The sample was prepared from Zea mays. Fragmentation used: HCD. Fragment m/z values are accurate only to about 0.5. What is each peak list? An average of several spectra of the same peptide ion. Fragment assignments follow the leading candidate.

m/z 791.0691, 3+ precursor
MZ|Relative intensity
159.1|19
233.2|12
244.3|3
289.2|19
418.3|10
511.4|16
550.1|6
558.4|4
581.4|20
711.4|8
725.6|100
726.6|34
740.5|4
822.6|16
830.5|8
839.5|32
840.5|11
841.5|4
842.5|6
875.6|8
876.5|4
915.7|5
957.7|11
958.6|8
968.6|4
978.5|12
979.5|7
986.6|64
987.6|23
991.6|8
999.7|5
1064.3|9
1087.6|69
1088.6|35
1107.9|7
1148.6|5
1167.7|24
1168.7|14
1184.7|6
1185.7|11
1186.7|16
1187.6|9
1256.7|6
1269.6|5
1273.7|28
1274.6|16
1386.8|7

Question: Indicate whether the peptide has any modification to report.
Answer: The answer is no.

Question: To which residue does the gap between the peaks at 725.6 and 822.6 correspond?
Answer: The match is proline (P): gap 97.0, residue mass 97.1.

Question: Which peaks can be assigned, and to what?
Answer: 289.2: y3; 418.3: y4; 581.4: y5; 839.5: y7; 986.6: y8; 1087.6: y9; 1186.7: y10; 1273.7: y11; 1386.8: y12; 511.4: b5; 725.6: b7; 822.6: b8; 550.1: b10^2; 1185.7: b11; 1256.7: y11-NH3; 1167.7: b11-H2O; 957.7: a9; 726.6: b7 13C; 840.5: y7 13C; 987.6: y8 13C; 1088.6: y9 13C; 1168.7: b11-H2O 13C; 1187.6: y10 13C; 1274.6: y11 13C

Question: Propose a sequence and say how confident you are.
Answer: RLAAVVDPYLSVTFEEYEGGR (prob. 99%)

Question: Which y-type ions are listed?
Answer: y3, y4, y5, y7, y8, y9, y10, y11 and y12.

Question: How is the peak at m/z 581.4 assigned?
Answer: For m/z 581.4, the assignment is y5: the last 5 residues (YEGGR), charge 1+.